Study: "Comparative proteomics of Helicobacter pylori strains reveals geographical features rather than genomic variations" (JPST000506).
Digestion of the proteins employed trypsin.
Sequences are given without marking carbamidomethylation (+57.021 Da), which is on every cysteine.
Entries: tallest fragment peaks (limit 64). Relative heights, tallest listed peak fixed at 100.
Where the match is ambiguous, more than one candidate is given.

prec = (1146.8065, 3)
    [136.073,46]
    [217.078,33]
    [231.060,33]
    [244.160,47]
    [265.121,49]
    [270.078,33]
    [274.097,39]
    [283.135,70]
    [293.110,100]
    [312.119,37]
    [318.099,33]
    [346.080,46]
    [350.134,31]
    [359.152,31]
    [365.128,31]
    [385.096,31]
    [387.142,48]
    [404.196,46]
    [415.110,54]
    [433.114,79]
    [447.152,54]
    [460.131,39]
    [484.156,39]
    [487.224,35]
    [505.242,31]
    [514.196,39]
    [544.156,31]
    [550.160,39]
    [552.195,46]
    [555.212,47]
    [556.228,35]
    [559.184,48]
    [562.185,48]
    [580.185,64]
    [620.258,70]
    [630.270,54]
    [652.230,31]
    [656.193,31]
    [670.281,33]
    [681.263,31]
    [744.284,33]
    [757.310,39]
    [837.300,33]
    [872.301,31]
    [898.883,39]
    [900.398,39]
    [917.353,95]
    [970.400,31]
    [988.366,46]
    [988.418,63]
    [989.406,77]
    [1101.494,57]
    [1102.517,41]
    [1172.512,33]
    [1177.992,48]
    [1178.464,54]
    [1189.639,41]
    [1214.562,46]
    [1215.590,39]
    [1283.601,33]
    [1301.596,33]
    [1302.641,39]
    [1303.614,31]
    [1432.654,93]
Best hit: SDDDFYELVGDDDGVFGCMSLIACHDTCPK
ID confidence: 99%
Modifications: only the fixed ones
Formula: C144H212N36O54S4
Theoretical neutral mass: 3437.3832 Da
Matched intensity: 56%
Organism: Helicobacter pylori
Observed mass: 3437.398 Da
Residues the ladder does not order: S1-D3, Y6-E7, L8-V9, G10-V15, F16-C18, P29-K30
Fragment matches:
mz,ion
293.110,internal-YE
917.353,y7
1432.654,y12
433.114,b4
989.406,y8+i
620.258,y5
580.185,b5
988.418,y8
1101.494,y9
415.110,b4-H2O
265.121,internal-YE-CO
562.185,b5-H2O
1177.992,y21²⁺
244.160,y2
555.212,internal-DFYE
136.073,Y immonium
404.196,y3
552.195,a5
1214.562,y10
484.156,internal-ACHD
898.883,y15²⁺
757.310,y6
487.224,y4-H2O
231.060,internal-DD
1283.601,y11-H2O
1301.596,y11
217.078,internal-DT
318.099,b3
970.400,y8-H2O
365.128,internal-FGC
505.242,y4
872.301,b7